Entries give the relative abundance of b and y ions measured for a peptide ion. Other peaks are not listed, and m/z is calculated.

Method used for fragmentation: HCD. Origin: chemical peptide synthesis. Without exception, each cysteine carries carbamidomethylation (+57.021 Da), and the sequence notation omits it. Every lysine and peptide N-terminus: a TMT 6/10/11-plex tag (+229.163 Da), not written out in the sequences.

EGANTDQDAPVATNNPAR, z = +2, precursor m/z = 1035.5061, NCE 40
175.119 = 26% <y1> / 246.156 = 1% <y2> / 343.209 = 23% <y3>
359.213 = 38% <b1> / 416.234 = 25% <b2> / 457.252 = 10% <y4>
487.271 = 25% <b3> / 571.295 = 7% <y5> / 601.314 = 26% <b4>
672.342 = 8% <y6> / 702.362 = 10% <b5> / 743.379 = 11% <y7>
817.389 = 49% <b6> / 842.448 = 3% <y8> / 939.501 = 30% <y9>
945.448 = 9% <b7> / 1010.538 = 100% <y10> / 1060.474 = 56% <b8>
1125.565 = 8% <y11> / 1131.512 = 26% <b9> / 1228.564 = 4% <b10>
1253.623 = 27% <y12> / 1327.633 = 5% <b11> / 1368.650 = 6% <y13>
1398.670 = 2% <b12> / 1469.698 = 4% <y14> / 1583.741 = 3% <y15>
1613.760 = 2% <b14> / 1654.778 = 2% <y16> / 1711.799 = 6% <y17>
1895.893 = 3% <b17>

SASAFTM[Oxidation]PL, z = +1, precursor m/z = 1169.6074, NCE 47
229.155 = 15% <y2> / 317.202 = 60% <b1> / 388.239 = 55% <b2>
475.271 = 100% <b3> / 546.308 = 48% <b4> / 693.377 = 13% <b5>
794.425 = 2% <b6>

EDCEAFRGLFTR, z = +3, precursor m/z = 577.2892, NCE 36
175.119 = 77% <y1> / 276.167 = 9% <y2> / 359.213 = 14% <b1>
375.224 = 7% <y6²⁺> / 423.235 = 18% <y3> / 448.759 = 3% <y7²⁺>
474.240 = 73% <b2> / 484.277 = 76% <y8²⁺> / 536.319 = 10% <y4>
548.799 = 4% <y9²⁺> / 569.263 = 16% <b7²⁺> / 593.341 = 75% <y5>
597.774 = 16% <b8²⁺> / 628.814 = 100% <y10²⁺> / 634.270 = 37% <b3>
654.316 = 44% <b9²⁺> / 686.327 = 27% <y11²⁺> / 727.850 = 46% <b10²⁺>
763.313 = 78% <b4> / 778.374 = 38% <b11²⁺> / 834.350 = 47% <b5>
981.419 = 12% <b6>

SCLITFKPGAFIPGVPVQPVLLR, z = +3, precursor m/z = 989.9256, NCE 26
175.119 = 3% <y1> / 587.869 = 3% <y11²⁺> / 590.317 = 3% <b3>
597.408 = 3% <y5> / 654.891 = 41% <b7²⁺> / 703.401 = 5% <b4>
767.447 = 11% <b10²⁺> / 830.501 = 3% <y16²⁺> / 840.981 = 30% <b11²⁺>
897.523 = 100% <b12²⁺> / 921.588 = 16% <y8> / 974.560 = 3% <b14²⁺>
1009.130 = 5% <y17²⁺> / 1024.094 = 24% <b15²⁺> / 1082.664 = 3% <y18²⁺>
1133.188 = 5% <y19²⁺> / 1174.731 = 46% <y11> / 1186.184 = 5% <b18²⁺>
1287.815 = 5% <y12> / 1405.828 = 5% <b8> / 1434.883 = 3% <y13>
1659.995 = 5% <y16>

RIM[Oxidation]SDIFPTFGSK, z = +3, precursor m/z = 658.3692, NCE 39
193.639 = 1% <b1²⁺> / 334.202 = 1% <y4²⁺> / 376.276 = 22% <y1>
386.271 = 3% <b1> / 424.729 = 100% <b5²⁺> / 433.253 = 13% <y6²⁺>
463.308 = 21% <y2> / 481.271 = 17% <b6²⁺> / 506.787 = 2% <y7²⁺>
520.329 = 67% <y3> / 554.805 = 17% <b7²⁺> / 603.331 = 3% <b8²⁺>
653.855 = 1% <b9²⁺> / 667.398 = 48% <y4> / 768.445 = 30% <y5>
848.450 = 16% <b5> / 865.498 = 34% <y6> / 961.534 = 6% <b6>
1012.567 = 2% <y7> / 1108.602 = 5% <b7> / 1125.651 = 1% <y8>

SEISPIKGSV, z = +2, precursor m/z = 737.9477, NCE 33
317.202 = 24% <b1> / 446.245 = 85% <b2> / 559.329 = 74% <b3>
607.381 = 100% <b7²⁺> / 619.398 = 39% <y4> / 635.892 = 30% <b8²⁺>
646.361 = 78% <b4> / 679.408 = 58% <b9²⁺> / 829.534 = 83% <y6>
856.498 = 21% <b6> / 916.567 = 86% <y7> / 1029.651 = 39% <y8>
1158.693 = 17% <y9>

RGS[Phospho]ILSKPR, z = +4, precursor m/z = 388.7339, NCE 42
175.119 = 72% <y1> / 193.639 = 59% <b1²⁺> / 222.150 = 35% <b2²⁺>
272.172 = 47% <y2> / 305.649 = 8% <b3²⁺> / 315.218 = 8% <y3²⁺>
358.734 = 92% <y4²⁺> / 386.271 = 23% <b1> / 415.276 = 100% <y5²⁺>
443.293 = 23% <b2> / 471.819 = 13% <y6²⁺> / 716.462 = 3% <y4>

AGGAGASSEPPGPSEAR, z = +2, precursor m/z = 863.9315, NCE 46
175.119 = 41% <y1> / 246.156 = 49% <y2> / 301.207 = 31% <b1>
358.229 = 19% <b2> / 375.199 = 4% <y3> / 415.250 = 29% <b3>
462.231 = 2% <y4> / 486.287 = 24% <b4> / 543.309 = 42% <b5>
557.262 = 8% <y11²⁺> / 559.283 = 14% <y5> / 614.346 = 34% <b6>
616.305 = 15% <y6> / 701.378 = 28% <b7> / 713.358 = 19% <y7>
788.410 = 21% <b8> / 810.410 = 100% <y8> / 917.453 = 21% <b9>
939.453 = 2% <y9> / 1014.505 = 2% <b10> / 1026.485 = 2% <y10>
1113.517 = 2% <y11> / 1241.576 = 2% <y13> / 1426.656 = 3% <y16>

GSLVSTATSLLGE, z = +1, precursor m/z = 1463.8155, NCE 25
374.224 = 4% <b2> / 487.308 = 14% <b3> / 586.376 = 43% <b4>
673.408 = 18% <b5> / 774.456 = 27% <b6> / 845.493 = 37% <b7>
878.447 = 2% <y9> / 946.541 = 36% <b8> / 1033.573 = 38% <b9>
1146.657 = 62% <b10> / 1259.741 = 100% <b11> / 1316.762 = 22% <b12>

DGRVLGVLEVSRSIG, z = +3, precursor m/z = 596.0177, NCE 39
189.123 = 12% <y2> / 279.664 = 41% <b3²⁺> / 329.198 = 6% <b4²⁺>
345.197 = 42% <b1> / 385.740 = 8% <b5²⁺> / 414.250 = 17% <b6²⁺>
432.257 = 7% <y4> / 463.785 = 37% <b7²⁺> / 519.289 = 17% <y5>
520.327 = 31% <b8²⁺> / 584.848 = 100% <b9²⁺> / 618.357 = 42% <y6>
634.382 = 35% <b10²⁺> / 677.898 = 16% <b11²⁺> / 721.428 = 79% <y14²⁺>
860.484 = 41% <y8> / 959.552 = 8% <y9> / 1016.573 = 32% <y10>
1129.658 = 17% <y11> / 1228.726 = 7% <y12>

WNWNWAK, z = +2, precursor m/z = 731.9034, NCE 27
376.276 = 100% <y1> / 416.250 = 100% <b1> / 447.313 = 71% <y2>
530.292 = 57% <b2> / 633.392 = 57% <y3> / 716.372 = 43% <b3>
747.435 = 71% <y4> / 830.415 = 43% <b4> / 933.514 = 43% <y5>
1016.494 = 29% <b5> / 1047.557 = 57% <y6> / 1087.531 = 29% <b6>